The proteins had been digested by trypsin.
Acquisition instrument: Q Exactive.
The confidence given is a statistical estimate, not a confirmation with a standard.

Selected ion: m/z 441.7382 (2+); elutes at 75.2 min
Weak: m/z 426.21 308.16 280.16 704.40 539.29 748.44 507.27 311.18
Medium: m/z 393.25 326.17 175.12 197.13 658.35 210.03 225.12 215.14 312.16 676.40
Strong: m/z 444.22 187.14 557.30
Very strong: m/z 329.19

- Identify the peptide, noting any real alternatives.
  [Gln->pyro-Glu]-QLTLDGPR - confident, 99%

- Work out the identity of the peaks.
  175.12  y1 +R
329.19  y3 +GP
444.22  y4 +D
557.30  y5 +L
658.35  y6 +T
225.12  b2 +[Gln->pyro-Glu]-QL
326.17  b3 +T
311.18  y3-H2O
312.16  y3-NH3
426.21  y4-H2O
539.29  y5-H2O
308.16  b3-H2O
197.13  a2
187.14  int(LT-CO)
215.14  int(LT)

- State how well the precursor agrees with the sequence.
  The theoretical value, m/z 441.7376, yields a relative error of +1.3 ppm.

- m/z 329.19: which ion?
  m/z 329.19 is identified as y3, representing the last 3 residues (GPR), charge 1+.

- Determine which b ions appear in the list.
  b2 and b3.